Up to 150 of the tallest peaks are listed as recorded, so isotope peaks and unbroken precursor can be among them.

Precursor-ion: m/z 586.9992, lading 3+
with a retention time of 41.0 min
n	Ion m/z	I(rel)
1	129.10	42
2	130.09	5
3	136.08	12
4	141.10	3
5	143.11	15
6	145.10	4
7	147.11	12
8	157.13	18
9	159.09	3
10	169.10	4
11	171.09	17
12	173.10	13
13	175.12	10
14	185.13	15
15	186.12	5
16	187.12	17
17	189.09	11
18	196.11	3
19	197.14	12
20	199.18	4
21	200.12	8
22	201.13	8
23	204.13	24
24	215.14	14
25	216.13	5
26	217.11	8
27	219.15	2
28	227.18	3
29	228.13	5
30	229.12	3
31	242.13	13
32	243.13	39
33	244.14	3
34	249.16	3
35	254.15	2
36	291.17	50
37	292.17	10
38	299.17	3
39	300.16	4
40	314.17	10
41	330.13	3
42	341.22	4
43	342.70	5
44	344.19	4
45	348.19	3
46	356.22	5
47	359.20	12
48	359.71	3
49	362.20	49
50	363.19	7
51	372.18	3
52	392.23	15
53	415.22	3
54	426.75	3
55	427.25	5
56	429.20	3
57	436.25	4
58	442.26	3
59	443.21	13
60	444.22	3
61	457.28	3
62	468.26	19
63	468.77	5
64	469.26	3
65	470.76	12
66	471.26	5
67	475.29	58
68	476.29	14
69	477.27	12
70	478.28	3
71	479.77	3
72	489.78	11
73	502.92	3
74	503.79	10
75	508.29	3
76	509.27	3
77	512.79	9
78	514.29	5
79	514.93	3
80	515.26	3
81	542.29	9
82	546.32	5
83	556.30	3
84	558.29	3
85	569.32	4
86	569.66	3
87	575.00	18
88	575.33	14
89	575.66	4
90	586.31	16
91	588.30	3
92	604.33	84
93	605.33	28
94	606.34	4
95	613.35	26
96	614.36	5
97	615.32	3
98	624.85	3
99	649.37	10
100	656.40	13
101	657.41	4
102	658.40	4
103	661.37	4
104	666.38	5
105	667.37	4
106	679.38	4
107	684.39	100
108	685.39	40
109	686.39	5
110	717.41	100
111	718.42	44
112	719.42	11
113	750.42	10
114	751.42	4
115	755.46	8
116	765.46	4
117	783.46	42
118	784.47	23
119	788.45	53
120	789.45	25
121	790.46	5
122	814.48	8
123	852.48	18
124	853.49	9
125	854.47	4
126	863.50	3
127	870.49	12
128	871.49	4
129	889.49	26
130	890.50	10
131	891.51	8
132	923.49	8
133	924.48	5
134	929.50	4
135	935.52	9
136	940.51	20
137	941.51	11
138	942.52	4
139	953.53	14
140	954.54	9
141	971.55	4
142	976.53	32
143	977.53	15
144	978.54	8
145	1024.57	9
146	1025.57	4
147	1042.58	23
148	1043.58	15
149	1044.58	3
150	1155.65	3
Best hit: KILEEAVSTALELASGK (99%)
Modifications: none
Matched intensity: 71%
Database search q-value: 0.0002
Protein: Metalloprotease PmbA (pmbA, P0AFK1)
Order taken from the database: K1-E5
Fragment ions:
| m/z | ion |
|---|---|
| 129.10 | y1-H2O+ |
| 130.09 | y1-NH3+ |
| 147.11 | y1+ |
| 186.12 | y2-H2O+ |
| 189.09 | internal ST |
| 199.18 | internal IL-CO |
| 204.13 | y2+ |
| 215.14 | internal LE-CO |
| 227.18 | internal IL |
| 243.13 | internal LE |
| 244.14 | internal LE isotope |
| 291.17 | y3+ |
| 292.17 | y3+ isotope |
| 300.16 | internal EAV |
| 314.17 | internal ALE |
| 330.13 | internal EEA |
| 342.70 | b6++ |
| 344.19 | y4-H2O+ |
| 356.22 | internal ILE |
| 362.20 | y4+ |
| 372.18 | internal LEE |
| 392.23 | b7++ |
| 426.75 | b8-H2O++ |
| 427.25 | internal ALEL |
| 429.20 | internal EEAV |
| 443.21 | internal LEEA |
| 444.22 | internal LEEA isotope |
| 457.28 | y5-H2O+ |
| 475.29 | y5+ |
| 476.29 | y5+ isotope |
| 477.27 | b9-H2O++ |
| 479.77 | y10-H2O++ |
| 512.79 | b10-H2O++ |
| 604.33 | y6+ |
| 605.33 | y6+ isotope |
| 606.34 | y6+ 2nd isotope |
| 613.35 | b5+ |
| 614.36 | b5+ isotope |
| 656.40 | a6+ |
| 657.41 | a6+ isotope |
| 666.38 | b6-H2O+ |
| 684.39 | b6+ |
| 685.39 | b6+ isotope |
| 686.39 | b6+ 2nd isotope |
| 717.41 | y7+ |
| 718.42 | y7+ isotope |
| 719.42 | y7+ 2nd isotope |
| 755.46 | a7+ |
| 765.46 | b7-H2O+ |
| 783.46 | b7+ |
| 784.47 | b7+ isotope |
| 788.45 | y8+ |
| 789.45 | y8+ isotope |
| 790.46 | y8+ 2nd isotope |
| 852.48 | b8-H2O+ |
| 853.49 | b8-H2O+ isotope |
| 870.49 | b8+ |
| 871.49 | b8+ isotope |
| 889.49 | y9+ |
| 890.50 | y9+ isotope |
| 891.51 | y9+ 2nd isotope |
| 953.53 | b9-H2O+ |
| 954.54 | b9-H2O+ isotope |
| 971.55 | b9+ |
| 976.53 | y10+ |
| 977.53 | y10+ isotope |
| 978.54 | y10+ 2nd isotope |
| 1024.57 | b10-H2O+ |
| 1025.57 | b10-H2O+ isotope |
| 1042.58 | b10+ |
| 1043.58 | b10+ isotope |
| 1044.58 | b10+ 2nd isotope |
| 1155.65 | b11+ |

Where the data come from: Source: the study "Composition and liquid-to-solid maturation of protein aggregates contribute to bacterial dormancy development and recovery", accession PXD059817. Sample source (organism): Escherichia coli. Sample details: material: cells; extract: insoluble protein aggregates (detergent-washed pellet). Digestion protease: trypsin. MS used: Q Exactive HF.